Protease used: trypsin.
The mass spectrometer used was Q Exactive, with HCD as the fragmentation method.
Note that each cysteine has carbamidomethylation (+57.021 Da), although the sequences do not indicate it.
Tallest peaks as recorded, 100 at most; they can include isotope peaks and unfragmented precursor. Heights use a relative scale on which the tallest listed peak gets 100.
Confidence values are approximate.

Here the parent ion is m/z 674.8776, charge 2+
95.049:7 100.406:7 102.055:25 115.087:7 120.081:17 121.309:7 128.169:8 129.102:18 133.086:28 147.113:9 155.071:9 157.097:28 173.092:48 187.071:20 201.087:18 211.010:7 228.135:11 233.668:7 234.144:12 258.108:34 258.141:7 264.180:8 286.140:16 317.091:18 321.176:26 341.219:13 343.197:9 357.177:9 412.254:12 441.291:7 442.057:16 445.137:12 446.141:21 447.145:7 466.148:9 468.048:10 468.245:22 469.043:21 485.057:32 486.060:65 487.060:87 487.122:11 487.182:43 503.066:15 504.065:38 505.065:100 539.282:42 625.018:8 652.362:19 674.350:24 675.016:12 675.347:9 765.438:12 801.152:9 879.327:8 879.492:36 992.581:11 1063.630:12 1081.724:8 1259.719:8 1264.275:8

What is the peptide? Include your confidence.
VGEALNLLAFSSK [very strong]

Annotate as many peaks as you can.
102.055 = immonium E, 120.081 = immonium F, 129.102 = a2, 147.113 = y1, 157.097 = b2, 234.144 = y2, 258.108 = internal GEA, 258.141 = a3, 286.140 = b3, 321.176 = y3, 341.219 = internal LNL, 357.177 = b4, 412.254 = internal ALNL, 468.245 = y4, 539.282 = y5, 652.362 = y6, 879.492 = y8, 992.581 = y9

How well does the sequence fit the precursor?
From the calculated m/z, 674.8772, an error of +0.6 ppm follows.

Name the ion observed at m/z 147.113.
Ion: y1. m/z: 147.113. Corresponds to the last residue (K), charge 1+.